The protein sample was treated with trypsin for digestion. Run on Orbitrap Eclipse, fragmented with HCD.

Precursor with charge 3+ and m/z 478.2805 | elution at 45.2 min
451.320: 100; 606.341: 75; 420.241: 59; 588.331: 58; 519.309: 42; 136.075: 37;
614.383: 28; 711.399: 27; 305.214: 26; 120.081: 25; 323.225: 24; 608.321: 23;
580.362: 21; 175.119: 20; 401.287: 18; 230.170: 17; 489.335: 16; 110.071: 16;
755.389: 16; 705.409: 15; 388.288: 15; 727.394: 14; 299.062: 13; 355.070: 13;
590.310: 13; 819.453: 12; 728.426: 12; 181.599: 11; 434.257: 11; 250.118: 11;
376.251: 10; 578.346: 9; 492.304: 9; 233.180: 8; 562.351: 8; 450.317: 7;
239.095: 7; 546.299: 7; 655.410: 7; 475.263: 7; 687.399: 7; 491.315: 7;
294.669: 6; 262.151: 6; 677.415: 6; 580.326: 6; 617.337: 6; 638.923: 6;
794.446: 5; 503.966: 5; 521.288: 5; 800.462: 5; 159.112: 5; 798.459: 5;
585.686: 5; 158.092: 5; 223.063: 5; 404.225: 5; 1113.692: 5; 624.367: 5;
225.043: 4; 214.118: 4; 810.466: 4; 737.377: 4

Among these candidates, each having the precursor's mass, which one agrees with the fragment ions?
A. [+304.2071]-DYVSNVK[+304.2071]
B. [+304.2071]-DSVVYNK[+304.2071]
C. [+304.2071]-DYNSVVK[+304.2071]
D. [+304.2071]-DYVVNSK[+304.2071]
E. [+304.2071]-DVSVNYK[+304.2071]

Option E. b and y ions with a match: 2 for A, 5 for B, 2 for C, 2 for D and 8 for E.

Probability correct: 0.98
Annotation: [(451.320, "y1+"), (614.383, "y2+"), (728.426, "y3+"), (420.241, "b1+"), (519.309, "b2+"), (606.341, "b3+"), (705.409, "b4+"), (819.453, "b5+"), (711.399, "y3-NH3+"), (810.466, "y4-NH3+"), (588.331, "b3-H2O+"), (687.399, "b4-H2O+"), (491.315, "a2+"), (578.346, "a3+"), (677.415, "a4+"), (214.118, "internal VN"), (136.075, "imm Y"), (305.214, "cleaved tag")]